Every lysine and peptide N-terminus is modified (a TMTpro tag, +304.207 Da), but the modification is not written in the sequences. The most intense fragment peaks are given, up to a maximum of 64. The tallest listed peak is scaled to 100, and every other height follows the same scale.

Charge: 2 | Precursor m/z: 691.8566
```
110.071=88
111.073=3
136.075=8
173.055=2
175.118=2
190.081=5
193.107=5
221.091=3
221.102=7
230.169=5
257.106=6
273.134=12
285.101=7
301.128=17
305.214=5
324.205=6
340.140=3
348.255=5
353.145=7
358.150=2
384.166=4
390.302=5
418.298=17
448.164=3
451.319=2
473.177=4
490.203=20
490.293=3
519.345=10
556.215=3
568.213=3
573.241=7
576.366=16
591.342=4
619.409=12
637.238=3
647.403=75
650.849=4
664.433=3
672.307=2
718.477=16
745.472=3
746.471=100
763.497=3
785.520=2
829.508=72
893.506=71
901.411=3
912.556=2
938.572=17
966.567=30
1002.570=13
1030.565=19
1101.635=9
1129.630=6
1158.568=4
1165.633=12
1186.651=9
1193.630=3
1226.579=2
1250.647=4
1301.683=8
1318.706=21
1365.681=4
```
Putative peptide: LTGAVM(+15.99)HYGN
Reliability: 99%
Precursor mass error: +0.1 ppm | Explained intensity: 84% | Termini: one end was not made by the enzyme | Stretches of unproven order: none
Fragment assignments:
mz,ion
190.081,y2
353.145,y3
490.203,y4
637.238,y5
418.298,b1
519.345,b2
576.366,b3
647.403,b4
746.471,b5
893.506,b6
1030.565,b7
1193.630,b8
1250.647,b9
173.055,y2-17
473.177,y4-17
573.241,y5-64
672.307,y6-64
901.411,y9-64
829.508,b6-64
966.567,b7-64
1129.630,b8-64
1186.651,b9-64
390.302,a1
619.409,a4
718.477,a5
1002.570,a7
1165.633,a8
221.091,int YG
257.106,int M(+15.99)H-28
273.134,int HY-28
285.101,int M(+15.99)H
301.128,int HY
358.150,int HYG
384.166,int VM(+15.99)H
448.164,int M(+15.99)HY
110.071,imm H
136.075,imm Y
305.214,tag ion
111.073,imm H 13C

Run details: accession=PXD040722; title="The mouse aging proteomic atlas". Sampled organism(s): Mus musculus. Sample details: strain: C57BL/6J; genotype: wild type; mixed in run: ages 6, 15, 24 and 30 months. Proteins were cut into peptides with trypsin. The instrument in this experiment was Orbitrap Fusion Lumos.